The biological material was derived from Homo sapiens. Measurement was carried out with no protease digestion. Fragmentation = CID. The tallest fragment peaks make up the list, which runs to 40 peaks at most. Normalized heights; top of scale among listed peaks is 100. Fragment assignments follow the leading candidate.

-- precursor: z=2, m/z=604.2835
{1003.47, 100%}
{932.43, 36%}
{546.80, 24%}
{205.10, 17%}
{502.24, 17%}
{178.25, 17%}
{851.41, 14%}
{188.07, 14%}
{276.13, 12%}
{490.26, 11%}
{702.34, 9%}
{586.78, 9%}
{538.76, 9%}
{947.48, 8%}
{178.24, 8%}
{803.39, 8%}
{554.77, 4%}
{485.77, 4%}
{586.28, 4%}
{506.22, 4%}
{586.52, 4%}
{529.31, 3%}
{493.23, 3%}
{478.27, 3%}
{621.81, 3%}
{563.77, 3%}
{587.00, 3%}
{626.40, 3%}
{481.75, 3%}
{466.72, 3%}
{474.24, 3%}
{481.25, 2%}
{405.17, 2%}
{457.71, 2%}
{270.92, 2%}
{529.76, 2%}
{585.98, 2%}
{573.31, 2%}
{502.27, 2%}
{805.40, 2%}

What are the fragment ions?
1003.47: b9 | 932.43: b8 | 205.10: y1 | 502.24: b9++ | 276.13: y2 | 702.34: b6 | 803.39: b7 | 506.22: y4 | 493.23: b9-H2O++ | 466.72: b8++ | 405.17: y3 | 457.71: b8-H2O++

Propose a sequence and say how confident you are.
RTTDDLTEAW (prob. 0.99)

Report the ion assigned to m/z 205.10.
The identity of the m/z 205.10 peak is y1: the last residue (W), charge 1+.

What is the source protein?
Glia maturation factor gamma (GMFG, O60234), residues 124 to 133.

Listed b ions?
b6, b7, b8 and b9.